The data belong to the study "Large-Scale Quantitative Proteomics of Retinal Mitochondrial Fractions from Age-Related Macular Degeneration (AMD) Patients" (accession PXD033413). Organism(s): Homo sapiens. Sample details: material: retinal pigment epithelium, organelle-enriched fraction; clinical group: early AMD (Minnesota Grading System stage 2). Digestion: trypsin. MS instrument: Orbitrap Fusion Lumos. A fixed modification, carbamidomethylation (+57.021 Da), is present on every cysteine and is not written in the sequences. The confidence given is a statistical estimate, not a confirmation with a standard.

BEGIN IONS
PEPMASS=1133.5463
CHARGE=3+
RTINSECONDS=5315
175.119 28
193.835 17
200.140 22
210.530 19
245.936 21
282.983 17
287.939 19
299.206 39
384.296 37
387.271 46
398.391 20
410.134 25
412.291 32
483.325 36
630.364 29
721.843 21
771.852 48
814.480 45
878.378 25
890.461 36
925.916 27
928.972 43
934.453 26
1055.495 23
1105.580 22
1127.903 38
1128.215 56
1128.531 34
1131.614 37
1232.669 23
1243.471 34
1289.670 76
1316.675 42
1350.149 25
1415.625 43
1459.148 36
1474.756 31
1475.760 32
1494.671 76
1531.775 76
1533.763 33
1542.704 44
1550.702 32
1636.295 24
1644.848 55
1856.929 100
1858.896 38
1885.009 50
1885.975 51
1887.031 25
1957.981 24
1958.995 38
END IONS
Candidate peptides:
  KAVLASMDNENMHTPDIGGQGTTSEAIQDVIR, 99%
PTMs: none | Elemental formula: C140H232N42O52S2 | Theoretical neutral mass: 3397.6242 Da | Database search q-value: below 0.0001 | Protein match: Isocitrate dehydrogenase [NAD] subunit gamma, mitochondrial (IDH3G, P51553) | Taxon: Homo sapiens | Neutral mass: 3397.617 Da | Residues the ladder does not order: K1-A2, S6-H13, P15-D16, G19-Q20, T23-E25, A26-I27, Q28-D29, V30-I31
What each peak is: 175.119 y1 | 200.140 b2 | 299.206 b3 | 384.296 a4 | 387.271 y3 | 412.291 b4 | 483.325 b5 | 630.364 y5 | 771.852 b14 2+ | 814.480 y7 | 925.916 b17-NH3 2+ | 928.972 y18 2+ | 934.453 b17 2+ | 1055.495 b20 2+ | 1131.614 y10 | 1232.669 y11 | 1289.670 y12 | 1474.756 y14 | 1475.760 y14 isotope | 1531.775 y15 | 1542.704 b14 | 1550.702 y29 2+ | 1644.848 y16 | 1856.929 y18 | 1957.981 y19 | 1958.995 y19 isotope